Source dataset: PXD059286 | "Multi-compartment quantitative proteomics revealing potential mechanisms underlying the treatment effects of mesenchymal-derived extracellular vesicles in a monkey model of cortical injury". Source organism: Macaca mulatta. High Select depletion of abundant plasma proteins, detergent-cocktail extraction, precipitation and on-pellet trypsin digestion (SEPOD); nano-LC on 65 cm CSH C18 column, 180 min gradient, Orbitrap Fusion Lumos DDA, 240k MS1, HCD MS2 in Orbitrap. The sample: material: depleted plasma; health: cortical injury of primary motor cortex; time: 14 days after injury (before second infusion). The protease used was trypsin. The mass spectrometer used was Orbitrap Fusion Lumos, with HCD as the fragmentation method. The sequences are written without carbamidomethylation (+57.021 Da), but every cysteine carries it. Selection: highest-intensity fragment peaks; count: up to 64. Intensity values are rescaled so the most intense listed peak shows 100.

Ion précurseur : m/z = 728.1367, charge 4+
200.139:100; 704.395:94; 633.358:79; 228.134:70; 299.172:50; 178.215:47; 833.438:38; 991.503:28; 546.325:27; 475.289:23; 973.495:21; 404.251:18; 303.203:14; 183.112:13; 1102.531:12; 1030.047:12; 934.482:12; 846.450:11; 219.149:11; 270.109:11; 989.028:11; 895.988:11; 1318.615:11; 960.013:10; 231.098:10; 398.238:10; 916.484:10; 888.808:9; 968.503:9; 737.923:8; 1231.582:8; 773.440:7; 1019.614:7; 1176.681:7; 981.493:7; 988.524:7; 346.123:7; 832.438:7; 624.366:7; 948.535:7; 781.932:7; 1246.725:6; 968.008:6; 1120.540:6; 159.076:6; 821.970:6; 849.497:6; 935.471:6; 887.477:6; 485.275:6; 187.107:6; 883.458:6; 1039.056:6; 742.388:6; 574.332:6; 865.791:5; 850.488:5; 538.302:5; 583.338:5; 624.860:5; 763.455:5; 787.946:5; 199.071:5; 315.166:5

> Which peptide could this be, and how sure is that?
NLAVSQVVHKAVLDVSEEGTEASAATGVK
Certainty: 0.99
Next best: n/a

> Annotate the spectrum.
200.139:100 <a2>; 704.395:94 <y8>; 633.358:79 <y7>; 228.134:70 <b2>; 299.172:50 <b3>; 178.215:47 <n/a>; 833.438:38 <y9>; 991.503:28 <y11>; 546.325:27 <y6>; 475.289:23 <y5>; 973.495:21 <y11-H2O>; 404.251:18 <y4>; 303.203:14 <y3>; 183.112:13 <n/a>; 1102.531:12 <y12-H2O>; 1030.047:12 <b20-H2O++>; 934.482:12 <y10>; 846.450:11 <n/a>; 219.149:11 <n/a>; 270.109:11 <n/a>; 989.028:11 <b19++ 13C>; 895.988:11 <n/a>; 1318.615:11 <y14-H2O>; 960.013:10 <b18++>; 231.098:10 <int(TE)>; 398.238:10 <b4>; 916.484:10 <y10-H2O>; 888.808:9 <n/a>; 968.503:9 <n/a>; 737.923:8 <b14++>; 1231.582:8 <y13-H2O>; 773.440:7 <n/a>; 1019.614:7 <n/a>; 1176.681:7 <n/a>; 981.493:7 <y20++>; 988.524:7 <b19++>; 346.123:7 <int(SEE)>; 832.438:7 <n/a>; 624.366:7 <n/a>; 948.535:7 <b9>; 781.932:7 <n/a>; 1246.725:6 <b12>; 968.008:6 <n/a>; 1120.540:6 <y12>; 159.076:6 <int(GT)>; 821.970:6 <b16-H2O++>; 849.497:6 <n/a>; 935.471:6 <n/a>; 887.477:6 <n/a>; 485.275:6 <b5>; 187.107:6 <int(VS)>; 883.458:6 <n/a>; 1039.056:6 <b20++>; 742.388:6 <n/a>; 574.332:6 <b11++>; 865.791:5 <n/a>; 850.488:5 <n/a>; 538.302:5 <n/a>; 583.338:5 <n/a>; 624.860:5 <n/a>; 763.455:5 <n/a>; 787.946:5 <n/a>; 199.071:5 <n/a>; 315.166:5 <int(VSQ)>

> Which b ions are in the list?
b2, b3, b4, b5, b9, b11, b12, b14, b18, b19 and b20.